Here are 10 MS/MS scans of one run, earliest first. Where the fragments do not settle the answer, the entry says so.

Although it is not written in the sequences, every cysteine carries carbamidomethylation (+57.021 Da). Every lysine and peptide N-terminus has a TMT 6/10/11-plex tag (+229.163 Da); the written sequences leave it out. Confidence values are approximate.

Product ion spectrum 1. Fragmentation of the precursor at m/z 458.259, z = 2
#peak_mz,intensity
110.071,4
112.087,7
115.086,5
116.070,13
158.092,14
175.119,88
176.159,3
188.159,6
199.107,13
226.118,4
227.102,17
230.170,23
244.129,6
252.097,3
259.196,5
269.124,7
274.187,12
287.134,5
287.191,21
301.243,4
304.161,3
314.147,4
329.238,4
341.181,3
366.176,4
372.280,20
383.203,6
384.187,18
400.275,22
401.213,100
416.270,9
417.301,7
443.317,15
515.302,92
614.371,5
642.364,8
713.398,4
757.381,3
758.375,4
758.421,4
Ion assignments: nothing assigned
Peptide call: unknown

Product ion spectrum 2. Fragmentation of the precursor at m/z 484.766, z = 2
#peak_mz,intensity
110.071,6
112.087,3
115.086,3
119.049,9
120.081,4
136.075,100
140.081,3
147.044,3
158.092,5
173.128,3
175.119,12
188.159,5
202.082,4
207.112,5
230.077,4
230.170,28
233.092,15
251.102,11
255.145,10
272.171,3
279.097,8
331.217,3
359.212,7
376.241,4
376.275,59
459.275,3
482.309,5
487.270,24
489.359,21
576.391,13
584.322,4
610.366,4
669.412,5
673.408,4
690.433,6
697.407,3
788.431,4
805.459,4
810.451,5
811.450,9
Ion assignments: nothing assigned
Peptide call: no confident match

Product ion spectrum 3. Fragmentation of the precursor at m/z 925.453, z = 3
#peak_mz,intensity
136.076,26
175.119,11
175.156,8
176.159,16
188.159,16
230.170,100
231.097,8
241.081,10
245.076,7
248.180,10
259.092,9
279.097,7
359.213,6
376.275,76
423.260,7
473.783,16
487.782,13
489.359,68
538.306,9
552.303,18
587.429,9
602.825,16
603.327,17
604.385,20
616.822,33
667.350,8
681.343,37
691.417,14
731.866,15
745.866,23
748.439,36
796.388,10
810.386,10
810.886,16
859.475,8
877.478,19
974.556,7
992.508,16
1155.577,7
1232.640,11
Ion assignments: nothing assigned
Peptide call: no confident match

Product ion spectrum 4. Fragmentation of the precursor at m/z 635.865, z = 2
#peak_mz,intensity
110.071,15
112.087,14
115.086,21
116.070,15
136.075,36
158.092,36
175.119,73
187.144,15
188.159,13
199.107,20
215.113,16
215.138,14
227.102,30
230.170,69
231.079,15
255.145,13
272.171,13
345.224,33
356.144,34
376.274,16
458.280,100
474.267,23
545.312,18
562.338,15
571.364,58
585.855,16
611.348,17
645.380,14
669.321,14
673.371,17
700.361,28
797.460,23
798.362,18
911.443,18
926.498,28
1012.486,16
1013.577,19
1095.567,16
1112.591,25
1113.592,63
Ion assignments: {"175.119": "y1", "345.224": "y3", "474.267": "y4", "458.280": "b2", "797.460": "b5", "926.498": "b6", "158.092": "y1-NH3", "112.087": "immonium R-NH3", "230.170": "tag ion"}
Peptide call: VEPLEEVAR, very weak, 35%; alternatively VELPEEVAR, very weak, 20%
The order of two neighbouring residues is in doubt.

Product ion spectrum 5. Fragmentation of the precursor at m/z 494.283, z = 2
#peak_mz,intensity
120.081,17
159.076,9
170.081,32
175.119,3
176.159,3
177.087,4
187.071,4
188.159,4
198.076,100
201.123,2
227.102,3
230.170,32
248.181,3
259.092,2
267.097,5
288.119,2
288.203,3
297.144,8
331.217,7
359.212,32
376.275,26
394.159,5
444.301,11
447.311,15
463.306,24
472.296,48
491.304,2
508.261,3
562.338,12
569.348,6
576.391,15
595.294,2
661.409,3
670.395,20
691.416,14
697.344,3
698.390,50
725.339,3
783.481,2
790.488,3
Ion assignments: {"177.087": "y2", "359.212": "b1", "472.296": "b2", "569.348": "b3", "698.390": "b4", "159.076": "y2-H2O", "331.217": "a1", "444.301": "a2", "670.395": "a4", "230.170": "tag ion"}
Peptide call: EIPEIAS, moderate, 70%

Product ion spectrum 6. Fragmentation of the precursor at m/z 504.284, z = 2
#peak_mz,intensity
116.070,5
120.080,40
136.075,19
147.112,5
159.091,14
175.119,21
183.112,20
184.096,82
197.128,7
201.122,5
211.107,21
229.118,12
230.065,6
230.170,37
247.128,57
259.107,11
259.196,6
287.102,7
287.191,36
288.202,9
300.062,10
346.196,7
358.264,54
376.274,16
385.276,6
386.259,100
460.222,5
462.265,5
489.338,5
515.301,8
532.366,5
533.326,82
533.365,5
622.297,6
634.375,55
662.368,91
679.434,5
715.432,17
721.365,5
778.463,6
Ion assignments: nothing assigned
Peptide call: unknown

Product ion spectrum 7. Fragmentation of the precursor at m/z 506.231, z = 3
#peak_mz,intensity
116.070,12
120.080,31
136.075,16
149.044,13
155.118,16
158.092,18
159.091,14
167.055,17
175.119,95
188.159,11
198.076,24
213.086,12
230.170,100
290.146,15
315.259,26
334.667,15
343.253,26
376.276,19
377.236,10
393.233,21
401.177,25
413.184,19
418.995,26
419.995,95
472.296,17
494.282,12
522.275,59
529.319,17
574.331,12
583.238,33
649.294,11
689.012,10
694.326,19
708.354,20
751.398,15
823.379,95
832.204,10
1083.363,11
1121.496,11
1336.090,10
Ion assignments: nothing assigned
Peptide call: no confident match

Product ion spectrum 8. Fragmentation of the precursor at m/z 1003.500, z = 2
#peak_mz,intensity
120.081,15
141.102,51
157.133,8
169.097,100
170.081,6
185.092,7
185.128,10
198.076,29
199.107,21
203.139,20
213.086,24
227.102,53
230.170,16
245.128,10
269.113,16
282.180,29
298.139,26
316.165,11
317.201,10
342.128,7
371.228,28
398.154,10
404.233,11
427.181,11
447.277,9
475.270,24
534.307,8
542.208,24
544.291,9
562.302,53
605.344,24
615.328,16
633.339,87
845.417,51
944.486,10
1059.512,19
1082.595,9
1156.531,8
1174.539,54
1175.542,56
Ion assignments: {"317.201": "b1", "404.233": "b2", "475.270": "b3", "562.302": "b4", "245.128": "y2-NH3", "544.291": "b4-H2O", "447.277": "a3", "534.307": "a4", "230.170": "tag ion"}
Peptide call: SSASHKS[Phospho]LS[Phospho]LQSR, very weak, 15%; alternatively SSASHKS[Phospho]LSLQS[Phospho]R, very weak, 10%; alternatively SSASHKSLS[Phospho]LQS[Phospho]R, very weak, 5%
Localization is not certain.

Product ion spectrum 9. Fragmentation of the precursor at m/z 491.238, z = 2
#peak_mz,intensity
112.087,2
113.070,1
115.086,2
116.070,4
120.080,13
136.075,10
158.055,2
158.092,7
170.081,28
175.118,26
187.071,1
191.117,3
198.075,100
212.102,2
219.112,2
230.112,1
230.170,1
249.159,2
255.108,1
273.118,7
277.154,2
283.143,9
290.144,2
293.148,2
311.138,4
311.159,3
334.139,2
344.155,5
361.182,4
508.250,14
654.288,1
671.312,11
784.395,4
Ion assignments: nothing assigned
Peptide call: no reliable match

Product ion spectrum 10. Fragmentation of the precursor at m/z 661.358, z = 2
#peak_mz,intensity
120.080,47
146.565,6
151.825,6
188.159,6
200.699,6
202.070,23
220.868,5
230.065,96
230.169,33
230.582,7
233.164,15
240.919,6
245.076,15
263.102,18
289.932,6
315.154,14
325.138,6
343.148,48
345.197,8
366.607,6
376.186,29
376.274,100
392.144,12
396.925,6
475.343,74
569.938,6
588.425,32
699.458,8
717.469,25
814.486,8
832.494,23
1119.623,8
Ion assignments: nothing assigned
Peptide call: none found

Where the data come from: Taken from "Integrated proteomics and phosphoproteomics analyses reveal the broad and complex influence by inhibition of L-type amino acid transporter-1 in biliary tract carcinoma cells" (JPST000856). The biological source of the sample is Homo sapiens. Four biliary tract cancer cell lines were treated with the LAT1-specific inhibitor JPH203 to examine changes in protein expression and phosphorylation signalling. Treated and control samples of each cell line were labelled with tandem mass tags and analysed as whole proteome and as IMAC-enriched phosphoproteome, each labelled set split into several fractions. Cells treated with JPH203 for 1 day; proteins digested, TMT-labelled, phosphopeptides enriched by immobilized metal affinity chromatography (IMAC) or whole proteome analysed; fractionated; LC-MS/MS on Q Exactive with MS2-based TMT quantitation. Sample conditions: strain: KKU-213; material: biliary tract cancer cells; extract: whole proteome. The peptides result from digestion with trypsin. Data were collected on Q Exactive.